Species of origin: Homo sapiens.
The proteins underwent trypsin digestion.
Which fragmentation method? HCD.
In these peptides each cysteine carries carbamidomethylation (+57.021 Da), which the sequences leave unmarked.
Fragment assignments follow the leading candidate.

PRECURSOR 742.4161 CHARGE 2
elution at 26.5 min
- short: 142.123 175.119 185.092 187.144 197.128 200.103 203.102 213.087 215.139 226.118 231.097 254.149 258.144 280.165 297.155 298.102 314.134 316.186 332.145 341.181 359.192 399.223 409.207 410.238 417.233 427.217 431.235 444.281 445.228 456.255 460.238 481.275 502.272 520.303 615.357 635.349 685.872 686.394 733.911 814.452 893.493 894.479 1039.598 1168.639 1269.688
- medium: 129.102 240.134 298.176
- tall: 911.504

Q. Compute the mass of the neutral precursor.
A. Computed: 1482.818 Da. Method: (m/z − 1.00728) × 2.

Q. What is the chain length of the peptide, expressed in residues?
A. Length: 15 residues.

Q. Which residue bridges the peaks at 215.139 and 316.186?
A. Between the peaks lies a gap of 101.047, matching threonine (T), for which the residue mass is 101.048.

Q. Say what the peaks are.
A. {"y1": 175.119, "internal TT-H2O": 185.092, "a2": 187.144, "b2-H2O": 197.128, "internal AQ": 200.103, "internal TT": 203.102, "internal TE-H2O": 213.087, "b2": 215.139, "internal PAG": 226.118, "internal TE": 231.097, "internal EK-H2O": 240.134, "internal EK": 258.144, "internal PAGA": 297.155, "b3-H2O": 298.176, "internal TTE-H2O": 314.134, "b3": 316.186, "internal TTE": 332.145, "internal TEK-H2O": 341.181, "internal TEK": 359.192, "internal PAGAI": 410.238, "a4": 417.233, "b4-H2O": 427.217, "y4": 431.235, "b4": 445.228, "y10++": 456.255, "internal TTEK": 460.238, "internal PAGAIA": 481.275, "y5": 502.272, "y11++": 520.303, "y6": 615.357, "y13++": 635.349, "y14++": 685.872, "y7": 686.394, "y9": 814.452, "y10-NH3": 894.479, "y10": 911.504, "y11": 1039.598, "y12": 1168.639, "y13": 1269.688}

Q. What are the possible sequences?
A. ITTEKPAGAIAGAQR
Confidence in the match: confident

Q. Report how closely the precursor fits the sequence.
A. By calculation the m/z is 742.4150, which means an error of +1.5 ppm.

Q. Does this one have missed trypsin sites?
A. No site was missed.

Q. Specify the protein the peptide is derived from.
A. Inhibitor of nuclear factor kappa-B kinase subunit epsilon (IKBKE, Q14164), residues 237 to 251.